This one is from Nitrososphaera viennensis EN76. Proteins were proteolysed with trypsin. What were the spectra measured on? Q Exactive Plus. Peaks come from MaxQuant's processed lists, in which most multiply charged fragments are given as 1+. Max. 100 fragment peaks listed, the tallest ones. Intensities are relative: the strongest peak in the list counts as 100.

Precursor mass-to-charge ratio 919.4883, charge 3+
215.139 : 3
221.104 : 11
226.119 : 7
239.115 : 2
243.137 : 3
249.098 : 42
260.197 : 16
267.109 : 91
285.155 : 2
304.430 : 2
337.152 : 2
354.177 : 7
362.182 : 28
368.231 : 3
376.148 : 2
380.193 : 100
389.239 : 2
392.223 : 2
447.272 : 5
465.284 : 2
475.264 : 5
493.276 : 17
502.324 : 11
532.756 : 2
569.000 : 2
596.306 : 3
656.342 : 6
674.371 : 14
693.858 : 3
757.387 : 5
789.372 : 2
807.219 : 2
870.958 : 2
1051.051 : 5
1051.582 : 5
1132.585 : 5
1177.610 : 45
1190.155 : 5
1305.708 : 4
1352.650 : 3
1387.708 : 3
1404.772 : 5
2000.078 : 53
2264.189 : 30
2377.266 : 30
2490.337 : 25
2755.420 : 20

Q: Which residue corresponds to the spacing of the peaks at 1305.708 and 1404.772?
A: A residue mass of 99.068, that of valine (V), matches the observed gap of 99.064.

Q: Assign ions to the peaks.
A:
* 260.197 = y2
* 389.239 = y3
* 502.324 = y4
* 674.371 = y6
* 1177.610 = y10
* 1305.708 = y11
* 1404.772 = y12
* 2000.078 = y17
* 2264.189 = y19
* 1132.585 = y19(2+)
* 2377.266 = y20
* 2490.337 = y21
* 267.109 = b2
* 380.193 = b3
* 493.276 = b4
* 656.342 = b5
* 757.387 = b6
* 249.098 = b2-18
* 362.182 = b3-18
* 475.264 = b4-18
* 239.115 = a2
* 465.284 = a4
* 226.119 = int(PQ)
* 354.177 = int(PQQ)
* 596.306 = int(PQQLE)

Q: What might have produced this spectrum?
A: EHLIYTPQQLEVKPKYDGDIEIK
Certainty: very strong

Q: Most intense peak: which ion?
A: Ion: b3. m/z: 380.193. Corresponds to the first 3 residues (EHL), charge 1+.

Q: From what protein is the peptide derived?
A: NADH-quinone oxidoreductase subunit I (nuoI, A0A060HFL4), residues 135 to 157.

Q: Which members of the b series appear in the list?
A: b2, b3, b4, b5 and b6.

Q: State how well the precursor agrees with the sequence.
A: Taking 919.4884 as the calculated m/z, the error equals -0.1 ppm.